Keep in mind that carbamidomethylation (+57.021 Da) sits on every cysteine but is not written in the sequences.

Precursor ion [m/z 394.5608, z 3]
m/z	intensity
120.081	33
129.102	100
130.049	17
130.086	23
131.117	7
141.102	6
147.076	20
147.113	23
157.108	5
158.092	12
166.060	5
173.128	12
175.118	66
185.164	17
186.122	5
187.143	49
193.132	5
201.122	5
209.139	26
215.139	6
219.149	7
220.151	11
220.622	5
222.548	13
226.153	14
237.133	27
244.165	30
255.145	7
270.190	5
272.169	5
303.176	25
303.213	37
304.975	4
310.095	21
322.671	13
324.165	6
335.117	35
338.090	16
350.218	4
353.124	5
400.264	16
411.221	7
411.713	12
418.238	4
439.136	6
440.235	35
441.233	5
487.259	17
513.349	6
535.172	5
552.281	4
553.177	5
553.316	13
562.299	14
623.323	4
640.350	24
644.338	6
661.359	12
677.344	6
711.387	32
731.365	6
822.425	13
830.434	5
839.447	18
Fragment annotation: 175.118 = y1 +R, 303.176 = y2 +Q, 440.235 = y3 +H, 220.622 = y3++, 553.316 = y4 +L, 640.350 = y5 +S, 711.387 = y6 +A, 839.447 = y7 +Q, 157.108 = y1-H2O, 158.092 = y1-NH3, 623.323 = y5-NH3, 822.425 = y7-NH3, 411.221 = y7-H2O++, 411.713 = y7-NH3++
Assignment: KTLQASLHQR - 99%
Monoisotopic mass: 1180.6677 Da
Precursor error: -6.0 ppm
Matched intensity: 27%
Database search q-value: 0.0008
From protein: Early endosome antigen 1 (Eea1, Q8BL66)
Protein positions: 333-342
Taxon: Mus musculus
Measured neutral mass: 1180.661 Da
Order not shown by the fragments: K1-L3

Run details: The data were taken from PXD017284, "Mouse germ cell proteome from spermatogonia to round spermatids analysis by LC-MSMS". The sample was obtained from Mus musculus. Recorded for this sample: material: male germ cells; fraction: fraction 5. The protein sample was treated with trypsin for digestion. Measured on Q Exactive HF (HCD).